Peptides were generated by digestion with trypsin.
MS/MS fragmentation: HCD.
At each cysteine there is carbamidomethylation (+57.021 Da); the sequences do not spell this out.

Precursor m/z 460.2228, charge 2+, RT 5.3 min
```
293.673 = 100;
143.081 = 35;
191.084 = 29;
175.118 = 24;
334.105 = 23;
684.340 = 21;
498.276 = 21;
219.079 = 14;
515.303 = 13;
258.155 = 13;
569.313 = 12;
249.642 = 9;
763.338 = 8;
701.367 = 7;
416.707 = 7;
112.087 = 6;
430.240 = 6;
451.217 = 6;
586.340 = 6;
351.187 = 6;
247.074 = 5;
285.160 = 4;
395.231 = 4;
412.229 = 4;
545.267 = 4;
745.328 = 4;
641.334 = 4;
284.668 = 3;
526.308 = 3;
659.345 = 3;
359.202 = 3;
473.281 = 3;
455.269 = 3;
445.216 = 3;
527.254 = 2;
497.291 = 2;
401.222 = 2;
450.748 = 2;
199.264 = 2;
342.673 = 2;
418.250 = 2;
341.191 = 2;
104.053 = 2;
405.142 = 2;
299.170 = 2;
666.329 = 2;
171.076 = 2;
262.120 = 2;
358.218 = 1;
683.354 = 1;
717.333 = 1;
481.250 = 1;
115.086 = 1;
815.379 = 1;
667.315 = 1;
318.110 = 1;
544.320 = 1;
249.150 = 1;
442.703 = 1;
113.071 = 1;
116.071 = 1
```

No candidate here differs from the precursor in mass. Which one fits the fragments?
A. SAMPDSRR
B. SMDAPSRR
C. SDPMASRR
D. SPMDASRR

The answer is B, SMDAPSRR.

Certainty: firm
Interpreted peaks: {"immonium M": 104.053, "immonium R-NH3": 112.087, "y1+": 175.118, "a2+": 191.084, "b2+": 219.079, "MD internal": 247.074, "y4-H2O++": 249.150, "y4-NH3++": 249.642, "y4++": 258.155, "y5-H2O++": 284.668, "y5-NH3++": 285.160, "y5++": 293.673, "MDA internal": 318.110, "b3+": 334.105, "PSR internal": 341.191, "y6-NH3++": 342.673, "y6++": 351.187, "y3-NH3+": 401.222, "b4+": 405.142, "APSR internal": 412.229, "y7++": 416.707, "y3+": 418.250, "p-H2O++": 451.217, "y4-H2O+": 497.291, "y4-NH3+": 498.276, "y4+": 515.303, "y5-NH3+": 569.313, "y5+": 586.340, "y6-H2O+": 683.354, "y6-NH3+": 684.340, "y6+": 701.367, "a7+": 717.333, "b7+": 745.328, "y7-NH3+": 815.379}